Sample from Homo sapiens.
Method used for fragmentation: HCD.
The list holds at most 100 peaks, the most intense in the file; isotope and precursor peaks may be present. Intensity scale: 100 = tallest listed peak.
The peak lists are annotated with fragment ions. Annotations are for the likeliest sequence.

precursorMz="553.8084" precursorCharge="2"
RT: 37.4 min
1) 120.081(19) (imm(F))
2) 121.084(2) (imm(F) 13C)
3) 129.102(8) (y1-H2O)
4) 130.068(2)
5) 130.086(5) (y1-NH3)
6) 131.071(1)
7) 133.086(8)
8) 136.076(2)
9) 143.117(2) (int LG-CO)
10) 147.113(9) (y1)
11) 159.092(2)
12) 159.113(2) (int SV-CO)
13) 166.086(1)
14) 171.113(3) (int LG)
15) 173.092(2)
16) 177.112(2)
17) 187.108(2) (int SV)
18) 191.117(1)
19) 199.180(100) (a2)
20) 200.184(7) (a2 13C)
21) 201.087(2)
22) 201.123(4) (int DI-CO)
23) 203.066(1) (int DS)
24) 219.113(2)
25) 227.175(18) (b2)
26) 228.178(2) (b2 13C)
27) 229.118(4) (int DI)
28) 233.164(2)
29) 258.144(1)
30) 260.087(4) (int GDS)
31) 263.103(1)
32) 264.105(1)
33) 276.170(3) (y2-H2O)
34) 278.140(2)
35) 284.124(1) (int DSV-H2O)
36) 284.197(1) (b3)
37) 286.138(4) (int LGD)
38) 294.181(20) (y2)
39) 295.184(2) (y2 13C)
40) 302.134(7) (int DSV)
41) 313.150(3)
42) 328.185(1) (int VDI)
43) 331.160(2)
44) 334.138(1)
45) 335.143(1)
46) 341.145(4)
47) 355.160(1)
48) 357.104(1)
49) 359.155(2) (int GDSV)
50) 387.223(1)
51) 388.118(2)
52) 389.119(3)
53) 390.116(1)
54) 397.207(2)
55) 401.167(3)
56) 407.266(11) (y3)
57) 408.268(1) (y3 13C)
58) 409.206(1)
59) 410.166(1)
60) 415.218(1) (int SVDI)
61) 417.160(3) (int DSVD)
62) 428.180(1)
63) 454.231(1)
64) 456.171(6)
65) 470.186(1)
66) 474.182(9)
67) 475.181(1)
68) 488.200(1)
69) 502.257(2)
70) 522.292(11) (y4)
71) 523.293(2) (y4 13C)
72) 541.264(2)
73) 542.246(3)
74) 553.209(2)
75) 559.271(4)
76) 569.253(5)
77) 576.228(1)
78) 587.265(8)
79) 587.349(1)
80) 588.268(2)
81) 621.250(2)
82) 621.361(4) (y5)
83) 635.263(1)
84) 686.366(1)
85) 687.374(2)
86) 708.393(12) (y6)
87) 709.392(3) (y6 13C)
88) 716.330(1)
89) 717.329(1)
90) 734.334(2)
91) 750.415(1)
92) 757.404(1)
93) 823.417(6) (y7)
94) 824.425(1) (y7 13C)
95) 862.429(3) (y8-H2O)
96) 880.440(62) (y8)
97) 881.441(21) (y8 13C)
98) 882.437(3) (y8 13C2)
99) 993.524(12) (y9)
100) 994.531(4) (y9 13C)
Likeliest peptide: LLGDSVDIFK (prob. 99%)
Modifications: none
Calculated monoisotopic mass: 1105.6019 Da
Intensity explained: 77%
Bonds covered: 9 of 9
From protein: Bile salt-activated lipase (CEL, P19835)
Protein positions: 42-51
Organism: Homo sapiens
Order not shown by the fragments: none